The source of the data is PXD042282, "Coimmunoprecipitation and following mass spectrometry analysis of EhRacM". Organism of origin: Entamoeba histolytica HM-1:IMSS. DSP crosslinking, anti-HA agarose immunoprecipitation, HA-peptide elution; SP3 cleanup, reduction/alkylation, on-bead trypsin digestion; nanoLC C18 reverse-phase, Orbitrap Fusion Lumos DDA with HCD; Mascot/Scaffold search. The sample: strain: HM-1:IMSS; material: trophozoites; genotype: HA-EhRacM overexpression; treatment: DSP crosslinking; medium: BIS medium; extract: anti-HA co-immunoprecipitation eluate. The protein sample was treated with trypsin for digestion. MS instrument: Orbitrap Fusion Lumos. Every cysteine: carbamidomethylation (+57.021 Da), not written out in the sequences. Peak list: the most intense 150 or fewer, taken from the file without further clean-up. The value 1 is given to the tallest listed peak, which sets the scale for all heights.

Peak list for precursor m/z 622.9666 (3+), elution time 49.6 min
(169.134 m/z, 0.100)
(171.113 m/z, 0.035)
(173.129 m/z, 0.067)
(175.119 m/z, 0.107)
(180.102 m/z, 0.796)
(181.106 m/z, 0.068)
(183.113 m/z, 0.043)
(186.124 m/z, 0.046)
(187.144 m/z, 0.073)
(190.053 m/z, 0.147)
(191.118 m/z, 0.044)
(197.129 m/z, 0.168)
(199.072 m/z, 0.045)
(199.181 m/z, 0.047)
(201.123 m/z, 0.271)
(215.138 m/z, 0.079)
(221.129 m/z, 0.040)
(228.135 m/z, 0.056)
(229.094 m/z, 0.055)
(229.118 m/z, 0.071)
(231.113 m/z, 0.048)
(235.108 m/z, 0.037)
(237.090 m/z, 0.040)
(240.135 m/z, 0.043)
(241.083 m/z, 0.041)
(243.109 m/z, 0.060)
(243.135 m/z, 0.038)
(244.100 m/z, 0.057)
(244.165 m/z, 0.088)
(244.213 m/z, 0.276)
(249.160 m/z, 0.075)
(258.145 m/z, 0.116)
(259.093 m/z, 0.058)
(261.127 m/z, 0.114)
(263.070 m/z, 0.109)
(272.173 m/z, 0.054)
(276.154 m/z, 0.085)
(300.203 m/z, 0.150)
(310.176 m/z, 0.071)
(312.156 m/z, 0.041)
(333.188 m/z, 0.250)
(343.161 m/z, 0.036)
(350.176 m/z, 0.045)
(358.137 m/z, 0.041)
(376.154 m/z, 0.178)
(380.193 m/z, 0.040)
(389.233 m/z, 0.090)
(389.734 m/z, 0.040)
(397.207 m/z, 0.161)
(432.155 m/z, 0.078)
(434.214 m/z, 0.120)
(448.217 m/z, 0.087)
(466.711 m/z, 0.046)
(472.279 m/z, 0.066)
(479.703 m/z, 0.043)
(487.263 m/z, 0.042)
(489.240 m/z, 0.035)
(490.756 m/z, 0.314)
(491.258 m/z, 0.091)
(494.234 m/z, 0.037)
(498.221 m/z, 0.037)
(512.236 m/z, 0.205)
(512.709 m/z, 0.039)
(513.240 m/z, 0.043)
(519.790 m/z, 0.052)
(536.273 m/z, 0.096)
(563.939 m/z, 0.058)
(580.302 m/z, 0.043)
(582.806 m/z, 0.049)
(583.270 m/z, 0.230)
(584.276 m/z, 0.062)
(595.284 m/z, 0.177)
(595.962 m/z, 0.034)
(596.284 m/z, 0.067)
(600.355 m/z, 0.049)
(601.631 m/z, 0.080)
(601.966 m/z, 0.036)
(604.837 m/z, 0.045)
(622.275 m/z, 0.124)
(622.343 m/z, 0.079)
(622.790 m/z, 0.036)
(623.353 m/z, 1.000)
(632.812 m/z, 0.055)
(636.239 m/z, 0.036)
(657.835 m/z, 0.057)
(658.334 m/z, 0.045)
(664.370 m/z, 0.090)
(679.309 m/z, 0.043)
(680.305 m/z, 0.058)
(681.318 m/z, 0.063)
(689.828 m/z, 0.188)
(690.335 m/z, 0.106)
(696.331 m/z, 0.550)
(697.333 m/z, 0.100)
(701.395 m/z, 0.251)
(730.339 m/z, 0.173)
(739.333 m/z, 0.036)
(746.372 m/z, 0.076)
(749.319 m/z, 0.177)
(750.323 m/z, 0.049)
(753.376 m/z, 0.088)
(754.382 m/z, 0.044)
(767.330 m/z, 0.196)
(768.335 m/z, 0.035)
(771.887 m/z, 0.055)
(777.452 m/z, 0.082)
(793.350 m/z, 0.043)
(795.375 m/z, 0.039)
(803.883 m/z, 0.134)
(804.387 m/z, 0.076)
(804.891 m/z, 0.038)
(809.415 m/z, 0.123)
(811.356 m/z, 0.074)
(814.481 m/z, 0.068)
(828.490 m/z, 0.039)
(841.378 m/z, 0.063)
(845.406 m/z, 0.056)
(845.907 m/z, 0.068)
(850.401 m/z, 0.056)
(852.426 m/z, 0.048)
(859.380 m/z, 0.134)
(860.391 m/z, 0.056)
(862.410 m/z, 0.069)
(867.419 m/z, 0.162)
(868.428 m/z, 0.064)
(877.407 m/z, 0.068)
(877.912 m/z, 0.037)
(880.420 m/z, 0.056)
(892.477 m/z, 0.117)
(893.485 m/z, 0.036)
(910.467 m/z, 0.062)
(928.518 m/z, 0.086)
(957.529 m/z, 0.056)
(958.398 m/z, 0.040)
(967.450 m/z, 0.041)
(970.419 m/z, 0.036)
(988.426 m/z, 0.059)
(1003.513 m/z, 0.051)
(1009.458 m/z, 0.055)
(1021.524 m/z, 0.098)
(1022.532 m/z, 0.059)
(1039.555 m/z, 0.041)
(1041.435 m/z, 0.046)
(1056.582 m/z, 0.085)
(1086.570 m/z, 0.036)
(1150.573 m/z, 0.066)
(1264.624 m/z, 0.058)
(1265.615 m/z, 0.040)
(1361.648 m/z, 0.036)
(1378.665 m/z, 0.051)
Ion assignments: 276.154 -> y2 | 389.233 -> y3 | 536.273 -> y4 | 664.370 -> y5 | 777.452 -> y6 | 892.477 -> y7 | 1021.524 -> y8 | 1150.573 -> y9 | 1264.624 -> y10 | 632.812 -> y10++ | 1378.665 -> y11 | 689.828 -> y11++ | 746.372 -> y12++ | 803.883 -> y13++ | 877.407 -> y14++ | 261.127 -> b2 | 376.154 -> b3 | 489.240 -> b4 | 258.145 -> y2-H2O | 472.279 -> y4-CH4SO | 957.529 -> y8-CH4SO | 1003.513 -> y8-H2O | 1086.570 -> y9-CH4SO | 1361.648 -> y11-NH3 | 657.835 -> y11-CH4SO++ | 681.318 -> y11-NH3++ | 771.887 -> y13-CH4SO++ | 795.375 -> y13-NH3++ | 845.406 -> y14-CH4SO++ | 197.129 -> b2-CH4SO | 312.156 -> b3-CH4SO | 358.137 -> b3-H2O | 958.398 -> b8-NH3 | 601.631 -> prec-CH4SO+++ | 601.966 -> prec-CH4SO+++ isotope | 658.334 -> y11-CH4SO++ isotope | 690.335 -> y11++ isotope | 804.387 -> y13++ isotope | 804.891 -> y13++ 2nd isotope | 845.907 -> y14-CH4SO++ isotope | 877.912 -> y14++ isotope | 893.485 -> y7 isotope | 1022.532 -> y8 isotope
Candidate peptides:
- LM[Oxidation]DINNEEDIKM[Oxidation]LEK 0.99
Modified residues: oxidation on M2 and oxidation on M12
Chemical formula: C77H131N19O30S2
Calculated mass: 1865.8751 Da
Source protein: Lysine--tRNA ligase (EHI_047810, C4M7X2)
Location: 306-320
Taxon: Entamoeba histolytica
Observed mass: 1865.878 Da
Order not fixed by the main ion series: E14-K15